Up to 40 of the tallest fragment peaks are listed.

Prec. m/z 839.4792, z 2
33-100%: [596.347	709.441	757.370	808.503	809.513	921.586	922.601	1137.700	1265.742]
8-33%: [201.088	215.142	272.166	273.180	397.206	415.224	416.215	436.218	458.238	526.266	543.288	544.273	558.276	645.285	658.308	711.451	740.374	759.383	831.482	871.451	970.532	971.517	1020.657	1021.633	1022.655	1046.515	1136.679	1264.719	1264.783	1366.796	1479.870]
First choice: EALTGADVIVIPAGVPR
Estimated probability: 0.99
Lower-ranked matches: nothing close
PTMs: none
Formula: C75H128N20O23
Calculated mass: 1676.9461 Da
Precursor mass error: -1.4 ppm
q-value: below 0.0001
Residues whose order the peaks leave open: E1-A2, L3-T4, G5-A6, P12-V15, P16-R17
Peak annotations:
596.347,y6
921.586,y9
709.441,y7
808.503,y8
757.370,b8
658.308,b7
272.166,y2
201.088,b2
415.224,b4
397.206,b4-H2O
1020.657,y10
543.288,b6

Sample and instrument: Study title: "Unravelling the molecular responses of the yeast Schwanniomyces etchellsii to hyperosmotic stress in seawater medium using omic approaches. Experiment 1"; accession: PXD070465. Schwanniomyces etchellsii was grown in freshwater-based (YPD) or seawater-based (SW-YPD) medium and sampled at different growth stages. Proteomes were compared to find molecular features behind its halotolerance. Conditions of this sample: organism: Schwanniomyces etchellsii; strain: CECT 11406; material: yeast cells. Protein digestion was performed with trypsin. The mass spectrometer used for acquisition was TripleTOF 6600+.